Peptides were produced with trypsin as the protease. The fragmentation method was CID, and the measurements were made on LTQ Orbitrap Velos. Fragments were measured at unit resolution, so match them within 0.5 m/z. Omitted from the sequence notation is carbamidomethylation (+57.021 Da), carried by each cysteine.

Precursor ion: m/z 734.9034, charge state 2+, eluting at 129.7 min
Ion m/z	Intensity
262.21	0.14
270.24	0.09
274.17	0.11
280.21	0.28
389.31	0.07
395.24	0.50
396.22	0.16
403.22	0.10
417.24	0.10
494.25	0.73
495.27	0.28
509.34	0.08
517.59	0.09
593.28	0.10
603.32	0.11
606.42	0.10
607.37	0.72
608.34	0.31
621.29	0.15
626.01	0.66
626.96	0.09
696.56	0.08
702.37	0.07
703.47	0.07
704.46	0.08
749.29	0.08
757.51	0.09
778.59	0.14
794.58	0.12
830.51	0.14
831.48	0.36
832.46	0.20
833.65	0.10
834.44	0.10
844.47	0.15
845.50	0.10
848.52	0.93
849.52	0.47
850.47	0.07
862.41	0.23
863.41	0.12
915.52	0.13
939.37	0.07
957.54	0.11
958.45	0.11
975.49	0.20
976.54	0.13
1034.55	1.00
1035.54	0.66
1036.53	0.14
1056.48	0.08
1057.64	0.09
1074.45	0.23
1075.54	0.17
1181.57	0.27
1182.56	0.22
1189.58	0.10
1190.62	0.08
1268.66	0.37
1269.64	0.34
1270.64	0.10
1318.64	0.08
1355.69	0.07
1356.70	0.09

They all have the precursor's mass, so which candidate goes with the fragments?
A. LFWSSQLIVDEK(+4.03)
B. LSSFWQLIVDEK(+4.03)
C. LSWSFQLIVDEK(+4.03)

B; LSSFWQLIVDEK(+4.03).

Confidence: 0.99
Ions assigned: y2+ = 280.21, y3+ = 395.24, y4+ = 494.25, y5+ = 607.37, y7+ = 848.52, y8+ = 1034.55, y9+ = 1181.57, y10+ = 1268.66, y11+ = 1355.69, b5+ = 621.29, b6+ = 749.29, b7+ = 862.41, b8+ = 975.49, b9+ = 1074.45, b10+ = 1189.58, b11+ = 1318.64, y2-H2O+ = 262.21, y6-H2O+ = 702.37, y6-NH3+ = 703.47, y7-H2O+ = 830.51, y7-NH3+ = 831.48, y10-H2O++ = 626.01, b3-H2O+ = 270.24, b4-H2O+ = 417.24, b5-H2O+ = 603.32, b7-H2O+ = 844.47, b8-H2O+ = 957.54, b9-H2O+ = 1056.48, b9-NH3+ = 1057.64, a5+ = 593.28, y3+ isotope = 396.22, y4+ isotope = 495.27, y5+ isotope = 608.34, y7-NH3+ isotope = 832.46, b7-H2O+ isotope = 845.50, y7+ isotope = 849.52, b7+ isotope = 863.41, b8+ isotope = 976.54, y8+ isotope = 1035.54, b9+ isotope = 1075.54, y9+ isotope = 1182.56, b10+ isotope = 1190.62, y10+ isotope = 1269.64